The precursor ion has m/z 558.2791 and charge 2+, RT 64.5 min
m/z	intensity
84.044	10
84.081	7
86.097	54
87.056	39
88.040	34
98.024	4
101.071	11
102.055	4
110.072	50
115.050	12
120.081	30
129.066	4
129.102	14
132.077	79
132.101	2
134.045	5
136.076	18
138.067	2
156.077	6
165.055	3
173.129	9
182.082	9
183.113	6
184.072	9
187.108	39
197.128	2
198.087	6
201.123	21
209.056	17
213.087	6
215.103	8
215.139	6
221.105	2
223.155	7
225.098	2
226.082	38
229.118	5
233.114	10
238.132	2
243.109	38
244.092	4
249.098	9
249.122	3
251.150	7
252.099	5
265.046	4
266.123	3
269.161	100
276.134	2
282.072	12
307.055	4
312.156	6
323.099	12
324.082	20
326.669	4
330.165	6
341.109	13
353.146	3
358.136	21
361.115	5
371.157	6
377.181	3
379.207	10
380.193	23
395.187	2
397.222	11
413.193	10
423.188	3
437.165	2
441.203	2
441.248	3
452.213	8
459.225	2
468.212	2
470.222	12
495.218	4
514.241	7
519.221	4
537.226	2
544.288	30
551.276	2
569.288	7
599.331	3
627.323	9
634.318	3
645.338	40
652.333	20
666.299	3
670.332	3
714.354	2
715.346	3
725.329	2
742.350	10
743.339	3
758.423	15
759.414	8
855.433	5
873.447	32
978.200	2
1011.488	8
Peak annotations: 84.044 Q-17 immonium; 86.097 L/I immonium; 87.056 a1; 88.040 D immonium; 101.071 Q immonium; 110.072 H immonium; 120.081 F immonium; 132.101 y1; 197.128 int(LT-18); 201.123 int(DL-28); 215.139 int(LT); 225.098 b2-18; 226.082 b2-17; 229.118 int(DL); 238.132 int(QH-28); 243.109 b2; 244.092 int(QD); 249.122 int(TF); 251.150 y2-18; 266.123 int(QH); 269.161 y2; 276.134 int(FQ); 312.156 int(DLT-18); 330.165 int(DLT); 341.109 b3-17; 358.136 b3; 377.181 int(TFQ); 379.207 y3-18; 380.193 y3-17; 397.222 y3; 413.193 int(FQH); 514.241 int(TFQH); 544.288 y4; 627.323 y5-18; 645.338 y5; 758.423 y6; 855.433 y7-18; 873.447 y7
Candidates:
  NQDLTFQHI [confident]
Modified residues: none | From protein: Lysophospholipase-like protein 1 (LYPLAL1, Q5VWZ2) | Protein positions: 46-54 | Taxon: Homo sapiens

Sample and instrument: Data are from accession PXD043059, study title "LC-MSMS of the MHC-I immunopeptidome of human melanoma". Organism: Homo sapiens. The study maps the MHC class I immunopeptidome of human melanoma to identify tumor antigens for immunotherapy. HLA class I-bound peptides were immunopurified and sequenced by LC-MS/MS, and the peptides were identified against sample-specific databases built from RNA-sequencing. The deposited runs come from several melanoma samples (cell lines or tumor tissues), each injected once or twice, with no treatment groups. The sample: extract: MHC class I immunoprecipitated peptides. Enzyme field: none; sample not digested. Analysis was carried out on orbitrap.